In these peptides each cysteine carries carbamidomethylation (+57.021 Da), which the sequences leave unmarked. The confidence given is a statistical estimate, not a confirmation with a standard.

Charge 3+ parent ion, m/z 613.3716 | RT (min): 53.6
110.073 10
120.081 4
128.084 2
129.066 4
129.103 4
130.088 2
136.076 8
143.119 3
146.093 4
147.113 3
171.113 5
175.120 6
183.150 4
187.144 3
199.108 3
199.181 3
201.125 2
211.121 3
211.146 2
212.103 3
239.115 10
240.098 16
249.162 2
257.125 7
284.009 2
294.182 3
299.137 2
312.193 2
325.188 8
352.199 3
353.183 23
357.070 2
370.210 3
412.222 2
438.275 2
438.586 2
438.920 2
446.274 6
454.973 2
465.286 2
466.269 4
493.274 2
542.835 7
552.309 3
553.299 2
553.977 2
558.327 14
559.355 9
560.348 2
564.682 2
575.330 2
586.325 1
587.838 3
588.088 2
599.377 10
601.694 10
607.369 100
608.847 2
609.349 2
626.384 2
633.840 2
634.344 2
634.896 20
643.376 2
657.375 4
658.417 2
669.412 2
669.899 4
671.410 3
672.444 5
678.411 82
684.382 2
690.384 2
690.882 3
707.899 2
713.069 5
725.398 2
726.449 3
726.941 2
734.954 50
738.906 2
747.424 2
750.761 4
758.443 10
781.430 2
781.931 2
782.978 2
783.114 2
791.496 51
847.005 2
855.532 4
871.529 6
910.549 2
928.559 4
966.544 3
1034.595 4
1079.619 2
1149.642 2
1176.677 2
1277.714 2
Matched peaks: [(559.355, "y5"), (928.559, "y8 +QLQ"), (542.835, "y9++ +R"), (599.377, "y10++ +I"), (634.896, "y11++ +A"), (678.411, "y12++ +S"), (734.954, "y13++ +L"), (791.496, "y14++ +L"), (855.532, "y15++ +Q"), (257.125, "b2 +QQ"), (370.210, "b3 +L"), (910.549, "b8"), (626.384, "y11-NH3++"), (669.412, "y12-H2O++"), (669.899, "y12-NH3++"), (726.449, "y13-NH3++"), (782.978, "y14-NH3++"), (847.005, "y15-NH3++"), (239.115, "b2-H2O"), (240.098, "b2-NH3"), (352.199, "b3-H2O"), (353.183, "b3-NH3"), (465.286, "b4-H2O"), (466.269, "b4-NH3"), (553.299, "b5-NH3"), (607.369, "parent-H2O+++"), (201.125, "internal LS")]
Plausible peptides:
1. QQLLSAIRQLQQ[Deamidated]LLKG (very likely, 85%)
2. QQLLSAIRQLQ[Deamidated]QLLKG (long shot, 5%)
3. QQLLSAIRQ[Deamidated]LQQLLKG (long shot, 5%)
The peaks do not settle the modification site.
Mods: deamidation on Q12
Calculated mass: 1837.0785 Da
Observed mass: 1837.093 Da
Order not fixed by the main ion series: Q9-Q11, Q12-G16

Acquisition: Species sampled: Homo sapiens. Spectra were acquired by HCD fragmentation.